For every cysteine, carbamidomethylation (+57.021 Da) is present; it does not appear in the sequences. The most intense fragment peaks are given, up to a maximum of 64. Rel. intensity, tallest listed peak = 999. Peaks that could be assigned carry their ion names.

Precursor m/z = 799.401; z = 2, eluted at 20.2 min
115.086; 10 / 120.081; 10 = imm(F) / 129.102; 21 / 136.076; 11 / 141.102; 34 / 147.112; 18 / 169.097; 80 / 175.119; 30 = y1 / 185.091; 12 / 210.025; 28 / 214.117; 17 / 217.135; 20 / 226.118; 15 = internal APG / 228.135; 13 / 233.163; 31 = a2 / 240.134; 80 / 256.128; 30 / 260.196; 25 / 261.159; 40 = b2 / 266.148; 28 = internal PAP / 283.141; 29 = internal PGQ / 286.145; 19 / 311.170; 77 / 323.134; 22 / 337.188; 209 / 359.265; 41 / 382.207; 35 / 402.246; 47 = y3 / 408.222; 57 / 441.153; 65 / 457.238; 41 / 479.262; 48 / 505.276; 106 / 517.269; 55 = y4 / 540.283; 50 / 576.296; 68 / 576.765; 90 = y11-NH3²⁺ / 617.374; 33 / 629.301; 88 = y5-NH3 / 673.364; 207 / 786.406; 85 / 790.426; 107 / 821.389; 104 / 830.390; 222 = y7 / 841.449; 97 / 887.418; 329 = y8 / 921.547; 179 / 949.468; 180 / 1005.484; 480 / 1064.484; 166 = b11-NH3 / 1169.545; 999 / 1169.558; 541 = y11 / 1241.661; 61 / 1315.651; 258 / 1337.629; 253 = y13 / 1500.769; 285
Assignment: FLPAPGQGPSEDVQR
How sure: 0.99
Elemental formula: C70H108N20O23
Explained intensity: 31%
Bond coverage: 7 of 14
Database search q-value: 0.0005
Precursor neutral mass: 1596.787 Da
Stretches of unproven order: F1-L2, P3-A4, P5-Q7, P9-E11, V13-Q14

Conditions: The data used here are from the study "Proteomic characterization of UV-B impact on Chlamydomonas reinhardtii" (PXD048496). The specimen is from Chlamydomonas reinhardtii. The sample: material: cells, membrane-enriched pellet; treatment: UV-B; time: 16 h; medium: High Salt Medium. The peptides come from proteins digested with trypsin. Instrument = Q Exactive HF.